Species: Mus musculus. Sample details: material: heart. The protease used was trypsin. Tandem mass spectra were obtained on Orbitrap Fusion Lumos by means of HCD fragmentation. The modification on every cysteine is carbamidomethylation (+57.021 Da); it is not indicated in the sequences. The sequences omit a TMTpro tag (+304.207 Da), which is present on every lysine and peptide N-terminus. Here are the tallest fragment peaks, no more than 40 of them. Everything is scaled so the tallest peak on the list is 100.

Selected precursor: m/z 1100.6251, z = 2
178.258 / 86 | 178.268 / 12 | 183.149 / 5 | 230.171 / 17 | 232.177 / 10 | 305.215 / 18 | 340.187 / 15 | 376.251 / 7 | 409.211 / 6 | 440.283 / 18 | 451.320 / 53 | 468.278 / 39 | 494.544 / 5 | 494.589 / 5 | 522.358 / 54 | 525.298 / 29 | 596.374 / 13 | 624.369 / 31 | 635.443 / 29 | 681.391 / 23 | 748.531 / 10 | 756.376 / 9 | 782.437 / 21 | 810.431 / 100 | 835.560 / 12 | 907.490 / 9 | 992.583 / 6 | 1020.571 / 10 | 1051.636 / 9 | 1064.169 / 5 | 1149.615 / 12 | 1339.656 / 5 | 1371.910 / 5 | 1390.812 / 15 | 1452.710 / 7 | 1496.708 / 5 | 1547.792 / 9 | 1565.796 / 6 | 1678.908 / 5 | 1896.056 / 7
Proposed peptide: YGVGEPLESESLIAK (confident)
Explained intensity: 74%; Cleavages seen: 13 of 14; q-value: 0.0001; Precursor neutral mass: 2199.236 Da; Residues whose order the peaks leave open: S9-E10
Fragment ions:
178.258 / 86 unassigned | 178.268 / 12 unassigned | 183.149 / 5 unassigned | 230.171 / 17 unassigned | 232.177 / 10 unassigned | 305.215 / 18 tag ion | 340.187 / 15 internal EPL | 376.251 / 7 unassigned | 409.211 / 6 unassigned | 440.283 / 18 a1+ | 451.320 / 53 y1+ | 468.278 / 39 b1+ | 494.544 / 5 unassigned | 494.589 / 5 unassigned | 522.358 / 54 y2+ | 525.298 / 29 b2+ | 596.374 / 13 a3+ | 624.369 / 31 b3+ | 635.443 / 29 y3+ | 681.391 / 23 b4+ | 748.531 / 10 y4+ | 756.376 / 9 unassigned | 782.437 / 21 a5+ | 810.431 / 100 b5+ | 835.560 / 12 y5+ | 907.490 / 9 b6+ | 992.583 / 6 unassigned | 1020.571 / 10 b7+ | 1051.636 / 9 y7+ | 1064.169 / 5 unassigned | 1149.615 / 12 b8+ | 1339.656 / 5 unassigned | 1371.910 / 5 unassigned | 1390.812 / 15 y10+ | 1452.710 / 7 b11+ | 1496.708 / 5 unassigned | 1547.792 / 9 b12-H2O+ | 1565.796 / 6 b12+ | 1678.908 / 5 b13+ | 1896.056 / 7 unassigned